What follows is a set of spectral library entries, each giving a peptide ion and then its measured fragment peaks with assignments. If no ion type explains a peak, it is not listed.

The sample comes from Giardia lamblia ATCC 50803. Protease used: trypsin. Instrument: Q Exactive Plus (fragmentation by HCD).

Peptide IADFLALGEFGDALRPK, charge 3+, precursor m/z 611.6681
129.102 25 y1-H2O
147.112 22 y1
157.133 99 a2
185.128 72 b2
235.107 25 int DF-CO
244.165 23 y2
263.103 37 int DF
300.156 51 b3
334.140 25 int ADF
376.187 46 int DFL
419.228 22 a4
447.223 44 b4
545.287 23 y10(2+)
584.388 22 y5
601.831 23 y11(2+)
637.353 27 y12(2+)
756.438 51 y7
860.453 25 y16(2+)
903.502 45 y8
1089.568 100 y10
1202.654 42 y11
1273.691 37 y12
ID confidence: 99%